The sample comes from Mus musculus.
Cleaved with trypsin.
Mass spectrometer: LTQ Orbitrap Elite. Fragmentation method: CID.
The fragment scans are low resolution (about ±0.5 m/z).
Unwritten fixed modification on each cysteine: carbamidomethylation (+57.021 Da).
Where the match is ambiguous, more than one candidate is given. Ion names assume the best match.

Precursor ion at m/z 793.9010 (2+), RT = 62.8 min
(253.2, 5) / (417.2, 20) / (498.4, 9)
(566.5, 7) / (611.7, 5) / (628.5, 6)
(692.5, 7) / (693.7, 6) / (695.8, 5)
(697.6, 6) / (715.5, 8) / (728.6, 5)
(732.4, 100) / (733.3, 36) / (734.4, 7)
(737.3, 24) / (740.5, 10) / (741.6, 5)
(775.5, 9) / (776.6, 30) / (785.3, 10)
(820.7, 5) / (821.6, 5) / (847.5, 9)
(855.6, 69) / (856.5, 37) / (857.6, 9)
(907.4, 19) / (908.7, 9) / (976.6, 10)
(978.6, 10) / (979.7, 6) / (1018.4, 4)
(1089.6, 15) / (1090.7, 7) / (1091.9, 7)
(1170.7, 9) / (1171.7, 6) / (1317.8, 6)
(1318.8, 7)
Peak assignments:
ion	m/z
y6	732.4
b7	855.6
b7 M+1	856.5
y6 M+1	733.3
y12++	737.3
y4	417.2
y9	1089.6
b6	740.5
prec-H2O++	785.3
y8	976.6
b4	498.4
b9	1170.7
y7	847.5
y6-NH3	715.5
y9 M+1	1090.7
y11	1317.8
b9 M+1	1171.7
b6 M+1	741.6
y12-H2O++	728.6
b5	611.7
b2-NH3	253.2
Putative peptide: LRVELEDWEGNAR
Reliability: 99%
Modified residues: none; Elemental formula: C68H107N21O23; Monoisotopic mass: 1585.7849 Da; Explained intensity: 71%; Bond coverage: 7 of 12; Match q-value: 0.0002; Species: Mus musculus